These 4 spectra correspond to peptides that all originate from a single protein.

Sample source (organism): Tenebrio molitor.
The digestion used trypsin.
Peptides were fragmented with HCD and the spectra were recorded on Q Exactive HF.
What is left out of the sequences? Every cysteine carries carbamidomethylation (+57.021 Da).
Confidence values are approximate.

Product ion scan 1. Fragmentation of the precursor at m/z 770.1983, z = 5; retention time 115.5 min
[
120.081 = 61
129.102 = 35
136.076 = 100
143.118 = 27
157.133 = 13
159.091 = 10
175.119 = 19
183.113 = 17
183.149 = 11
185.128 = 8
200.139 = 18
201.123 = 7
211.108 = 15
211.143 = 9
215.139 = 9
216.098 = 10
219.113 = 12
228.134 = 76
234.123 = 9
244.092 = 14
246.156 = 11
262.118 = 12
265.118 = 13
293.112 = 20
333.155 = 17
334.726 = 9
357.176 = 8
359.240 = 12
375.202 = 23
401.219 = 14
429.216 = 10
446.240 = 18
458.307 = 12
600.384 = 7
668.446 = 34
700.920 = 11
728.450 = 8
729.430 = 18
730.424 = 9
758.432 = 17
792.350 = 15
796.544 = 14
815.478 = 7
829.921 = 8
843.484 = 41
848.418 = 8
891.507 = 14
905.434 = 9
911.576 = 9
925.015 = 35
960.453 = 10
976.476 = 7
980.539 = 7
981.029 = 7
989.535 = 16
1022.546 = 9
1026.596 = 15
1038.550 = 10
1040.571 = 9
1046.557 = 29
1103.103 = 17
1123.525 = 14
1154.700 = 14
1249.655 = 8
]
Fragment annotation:
- 175.119: y1 +R
- 246.156: y2 +A
- 359.240: y3 +L
- 458.307: y4 +V
- 668.446: y6 +PI
- 334.726: y6²⁺
- 796.544: y7 +K
- 911.576: y8 +D
- 1026.596: y9 +D
- 1154.700: y10 +K
- 700.920: y12²⁺ +FV
- 758.432: y13²⁺ +D
- 843.484: y15²⁺ +GI
- 925.015: y16²⁺ +Y
- 989.535: y17²⁺ +E
- 1046.557: y18²⁺ +N
- 1103.103: y19²⁺ +L
- 228.134: b2 +IN
- 375.202: b3 +F
- 446.240: b4 +A
- 980.539: y17-H2O²⁺
- 981.029: y17-NH3²⁺
- 211.108: b2-NH3
- 429.216: b4-NH3
- 200.139: a2
- 157.133: int. AI-CO
- 183.113: int. IS-H2O
- 183.149: int. PI-CO
- 185.128: int. AI
- 201.123: int. IS
- 211.143: int. PI
- 216.098: int. NE-CO
- 219.113: int. FA
- 234.123: int. NF-CO
- 244.092: int. NE
- 262.118: int. NF
- 265.118: int. YE-CO
- 293.112: int. YE
- 333.155: int. NFA
- 357.176: int. ELN
- 120.081: imm F
- 136.076: imm Y
Putative peptide: INFAISAKDDFQYELNEYGIDFVKDDKPIVLAR, very high, 99%

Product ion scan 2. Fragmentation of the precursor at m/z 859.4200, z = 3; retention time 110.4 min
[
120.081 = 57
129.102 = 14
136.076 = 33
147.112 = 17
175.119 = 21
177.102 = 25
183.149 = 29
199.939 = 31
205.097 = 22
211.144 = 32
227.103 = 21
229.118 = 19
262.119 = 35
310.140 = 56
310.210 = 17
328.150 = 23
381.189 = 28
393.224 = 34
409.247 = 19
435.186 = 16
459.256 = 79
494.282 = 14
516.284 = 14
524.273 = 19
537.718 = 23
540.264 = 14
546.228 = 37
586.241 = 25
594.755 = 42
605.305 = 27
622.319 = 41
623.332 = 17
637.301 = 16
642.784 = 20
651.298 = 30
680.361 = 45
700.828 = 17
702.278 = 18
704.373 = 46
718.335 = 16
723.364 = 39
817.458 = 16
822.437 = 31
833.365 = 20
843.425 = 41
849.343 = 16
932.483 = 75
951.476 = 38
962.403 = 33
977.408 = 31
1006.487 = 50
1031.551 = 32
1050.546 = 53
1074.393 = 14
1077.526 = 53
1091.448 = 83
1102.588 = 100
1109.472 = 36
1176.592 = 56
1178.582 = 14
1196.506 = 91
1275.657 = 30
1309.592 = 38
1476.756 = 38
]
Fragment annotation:
- 147.112: y1 +K
- 409.247: y3 +YV
- 524.273: y4 +D
- 623.332: y5 +V
- 680.361: y6 +G
- 843.425: y7 +Y
- 1006.487: y8 +Y
- 1077.526: y9 +A
- 1176.592: y10 +V
- 1275.657: y11 +V
- 702.278: b6
- 849.343: b7 +F
- 977.408: b8 +Q
- 1091.448: b9 +N
- 546.228: b9²⁺
- 594.755: b10²⁺ +P
- 651.298: b11²⁺ +L
- 700.828: b12²⁺ +V
- 129.102: y1-H2O
- 1178.582: y20-H2O²⁺
- 537.718: b9-NH3²⁺
- 586.241: b10-NH3²⁺
- 642.784: b11-NH3²⁺
- 310.210: int. PLV
- 435.186: int. YGVD
- 120.081: imm F
- 136.076: imm Y
Putative peptide: SDNRNDFQNPLVVAYYGVDYVK, very high, 99%

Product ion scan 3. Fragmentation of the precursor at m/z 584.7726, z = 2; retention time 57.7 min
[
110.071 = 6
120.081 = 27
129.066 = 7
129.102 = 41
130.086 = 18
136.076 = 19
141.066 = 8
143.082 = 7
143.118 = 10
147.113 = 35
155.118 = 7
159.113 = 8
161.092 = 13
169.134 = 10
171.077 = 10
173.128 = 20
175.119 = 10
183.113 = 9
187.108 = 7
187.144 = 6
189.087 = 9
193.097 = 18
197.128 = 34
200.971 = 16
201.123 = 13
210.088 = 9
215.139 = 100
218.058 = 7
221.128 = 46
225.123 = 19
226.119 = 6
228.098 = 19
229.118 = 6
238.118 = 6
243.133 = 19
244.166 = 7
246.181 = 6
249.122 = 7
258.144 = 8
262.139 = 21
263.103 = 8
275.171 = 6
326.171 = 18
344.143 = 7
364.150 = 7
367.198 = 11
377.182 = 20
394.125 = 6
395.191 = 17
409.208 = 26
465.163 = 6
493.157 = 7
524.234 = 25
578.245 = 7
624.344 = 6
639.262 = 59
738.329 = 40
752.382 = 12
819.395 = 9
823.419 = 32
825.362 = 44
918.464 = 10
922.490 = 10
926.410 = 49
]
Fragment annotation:
- 147.113: y1 +K
- 262.139: y2 +D
- 409.208: y3 +F
- 524.234: y4 +D
- 639.262: y5 +D
- 738.329: y6 +V
- 825.362: y7 +S
- 926.410: y8 +T
- 243.133: b2 +EL
- 129.102: y1-H2O
- 130.086: y1-NH3
- 225.123: b2-H2O
- 326.171: b3-H2O
- 215.139: a2
- 159.113: int. SV-CO
- 161.092: int. TS-CO
- 171.077: int. TS-H2O
- 187.108: int. SV
- 189.087: int. TS
- 263.103: int. DF
- 493.157: int. DDFD
- 120.081: imm F
Putative peptide: ELTSVDDFDK, very high, 99%

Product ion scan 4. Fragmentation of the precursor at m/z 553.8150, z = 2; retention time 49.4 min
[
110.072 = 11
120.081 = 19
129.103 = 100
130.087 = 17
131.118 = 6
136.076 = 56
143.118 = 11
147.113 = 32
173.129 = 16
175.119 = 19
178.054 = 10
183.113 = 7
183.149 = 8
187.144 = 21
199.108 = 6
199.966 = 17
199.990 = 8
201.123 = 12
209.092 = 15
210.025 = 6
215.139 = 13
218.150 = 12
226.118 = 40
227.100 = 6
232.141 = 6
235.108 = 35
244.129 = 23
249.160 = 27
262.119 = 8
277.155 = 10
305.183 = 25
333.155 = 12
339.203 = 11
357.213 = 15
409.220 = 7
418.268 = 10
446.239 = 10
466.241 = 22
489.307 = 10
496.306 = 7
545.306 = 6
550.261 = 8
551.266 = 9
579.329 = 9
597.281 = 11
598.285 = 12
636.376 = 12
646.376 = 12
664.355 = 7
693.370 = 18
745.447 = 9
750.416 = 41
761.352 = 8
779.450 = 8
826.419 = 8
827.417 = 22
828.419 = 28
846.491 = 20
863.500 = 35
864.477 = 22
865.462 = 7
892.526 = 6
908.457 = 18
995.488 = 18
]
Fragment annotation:
- 147.113: y1 +K
- 218.150: y2 +A
- 305.183: y3 +S
- 418.268: y4 +I
- 489.307: y5 +A
- 636.376: y6 +F
- 750.416: y7 +N
- 863.500: y8 +I
- 496.306: y9²⁺ +K
- 244.129: b2 +DK
- 357.213: b3 +I
- 129.103: y1-H2O
- 130.087: y1-NH3
- 201.123: y2-NH3
- 226.118: b2-H2O
- 227.100: b2-NH3
- 339.203: b3-H2O
- 545.306: prec-NH3²⁺
- 333.155: int. NFA
- 446.239: int. INFA
- 120.081: imm F
Putative peptide: DKINFAISAK, very high, 99%

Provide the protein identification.
Xaa-Pro dipeptidase (GEV33_007111, A0A8J6HBC0).